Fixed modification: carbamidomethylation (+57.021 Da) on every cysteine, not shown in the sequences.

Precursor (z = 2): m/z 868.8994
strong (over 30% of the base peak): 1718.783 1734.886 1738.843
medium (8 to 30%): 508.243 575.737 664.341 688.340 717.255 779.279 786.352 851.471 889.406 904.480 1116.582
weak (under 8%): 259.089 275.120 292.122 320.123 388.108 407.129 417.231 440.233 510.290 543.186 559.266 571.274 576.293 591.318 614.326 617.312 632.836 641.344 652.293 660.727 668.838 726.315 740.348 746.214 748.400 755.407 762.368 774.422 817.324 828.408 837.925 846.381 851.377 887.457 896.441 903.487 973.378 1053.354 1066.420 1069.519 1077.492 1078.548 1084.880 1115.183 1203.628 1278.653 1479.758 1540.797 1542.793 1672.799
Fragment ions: y(4) 576.293, y(6) 774.422, y(9) 1116.582, y(10) 1203.628, b(2) 259.089, y(4)-NH3 559.266, b(6)-H2O 717.255
Proposed peptide: EEM[Oxidation]QSNVEVVHTYR (90%)
Formula: C72H113N21O27S
Theoretical neutral mass: 1735.7835 Da
Explained intensity: 8%
Precursor neutral mass: 1735.784 Da

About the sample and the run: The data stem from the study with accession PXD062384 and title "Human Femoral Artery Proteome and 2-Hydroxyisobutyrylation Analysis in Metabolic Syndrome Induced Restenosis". Sample from Homo sapiens. Enzyme used for proteolysis: trypsin. Analysis was carried out on timsTOF Pro. Fragments with a clear isotope pattern were recalculated as singly charged ions.